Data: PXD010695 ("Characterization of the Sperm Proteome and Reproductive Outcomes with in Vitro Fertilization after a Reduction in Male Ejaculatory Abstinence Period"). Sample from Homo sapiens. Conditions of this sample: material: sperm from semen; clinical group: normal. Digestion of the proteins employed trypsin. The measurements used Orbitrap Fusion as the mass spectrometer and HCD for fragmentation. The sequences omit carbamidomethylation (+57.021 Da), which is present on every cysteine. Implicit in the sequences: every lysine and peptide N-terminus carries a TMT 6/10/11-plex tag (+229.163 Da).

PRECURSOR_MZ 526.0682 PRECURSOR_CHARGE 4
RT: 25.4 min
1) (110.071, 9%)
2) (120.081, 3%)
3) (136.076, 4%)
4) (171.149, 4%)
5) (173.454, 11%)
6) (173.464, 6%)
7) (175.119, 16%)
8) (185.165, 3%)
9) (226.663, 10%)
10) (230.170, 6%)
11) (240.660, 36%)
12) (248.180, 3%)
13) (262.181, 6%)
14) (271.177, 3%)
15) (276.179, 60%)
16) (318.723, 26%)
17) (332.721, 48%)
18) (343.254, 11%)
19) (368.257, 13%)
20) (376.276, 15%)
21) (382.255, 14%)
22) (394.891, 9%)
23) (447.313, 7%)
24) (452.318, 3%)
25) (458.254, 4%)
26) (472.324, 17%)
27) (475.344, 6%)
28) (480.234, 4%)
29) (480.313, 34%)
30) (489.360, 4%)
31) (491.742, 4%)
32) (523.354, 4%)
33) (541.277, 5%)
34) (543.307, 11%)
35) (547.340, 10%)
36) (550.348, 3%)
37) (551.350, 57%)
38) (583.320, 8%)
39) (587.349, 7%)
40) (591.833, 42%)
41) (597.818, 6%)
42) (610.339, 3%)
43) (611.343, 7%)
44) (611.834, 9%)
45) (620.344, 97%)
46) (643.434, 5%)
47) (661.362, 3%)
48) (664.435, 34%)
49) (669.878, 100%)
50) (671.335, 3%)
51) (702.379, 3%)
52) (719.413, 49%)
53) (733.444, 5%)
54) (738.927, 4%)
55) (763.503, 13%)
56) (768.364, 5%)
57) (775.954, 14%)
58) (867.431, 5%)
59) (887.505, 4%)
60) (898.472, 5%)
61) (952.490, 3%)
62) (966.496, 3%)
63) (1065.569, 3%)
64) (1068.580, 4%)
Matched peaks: 175.119 (y1); 472.324 (y4); 587.349 (y5); 702.379 (y6); 458.254 (y8++); 543.307 (y10++); 591.833 (y11++); 394.891 (y11+++); 620.344 (y12++); 669.878 (y13++); 719.413 (y14++); 775.954 (y15++); 343.254 (b1); 480.313 (b2); 240.660 (b2++); 551.350 (b3); 276.179 (b3++); 664.435 (b4); 332.721 (b4++); 763.503 (b5); 382.255 (b5++); 271.177 (y2-NH3); 898.472 (y8-NH3); 1068.580 (y10-NH3); 583.320 (y11-NH3++); 611.343 (y12-H2O++); 611.834 (y12-NH3++); 661.362 (y13-NH3++); 452.318 (a2); 523.354 (a3); 110.071 (imm. H); 230.170 (intact tag)
Proposed sequence: LHALVVGPGLGRDDALLR, probability 99%
Mods: only the fixed ones | Monoisotopic mass: 2100.2370 Da | Explained intensity: 79% | Bonds covered: 13 of 17 | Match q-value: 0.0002 | Protein: ATP-dependent (S)-NAD(P)H-hydrate dehydratase (NAXD, Q8IW45) | Protein positions: 145-162 | Neutral mass: 2100.244 Da | Order not shown by the fragments: G9-L10, G11-R12, A15-L17